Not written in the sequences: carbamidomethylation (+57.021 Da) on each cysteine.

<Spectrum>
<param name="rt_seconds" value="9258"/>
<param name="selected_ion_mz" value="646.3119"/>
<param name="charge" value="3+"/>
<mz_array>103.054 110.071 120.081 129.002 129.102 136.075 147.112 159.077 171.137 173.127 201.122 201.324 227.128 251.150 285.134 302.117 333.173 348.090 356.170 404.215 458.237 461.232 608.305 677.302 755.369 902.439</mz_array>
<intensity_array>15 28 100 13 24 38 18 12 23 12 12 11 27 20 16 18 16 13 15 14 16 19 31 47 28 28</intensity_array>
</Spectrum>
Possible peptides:
1. FHATGYISSAFFFGAGEK - almost certain
Mods: none
Elemental formula: C93H125N21O25
Error: -0.9 ppm
Backbone bonds with an ion: 10 of 17
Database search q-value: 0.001
Protein's organism: Mus musculus
Measured neutral mass: 1935.914 Da
Order not shown by the fragments: F1-H2, T4-Y6, I7-A10, G16-E17
Annotated peaks: 110.071 (immonium H); 120.081 (immonium F); 129.102 (y1-H2O); 136.075 (immonium Y); 147.112 (y1); 159.077 (internal TG); 173.127 (internal IS-CO); 201.122 (internal IS); 285.134 (b2); 333.173 (y3); 356.170 (b3); 404.215 (y4); 461.232 (y5); 608.305 (y6); 677.302 (b6); 755.369 (y7); 902.439 (y8)

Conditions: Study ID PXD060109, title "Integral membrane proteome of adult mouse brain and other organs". The material is from Mus musculus. Sample conditions: genotype: wild type; material: bladder; extract: integral membrane fraction (carbonate-extracted); time: adult. Proteins were proteolysed with trypsin.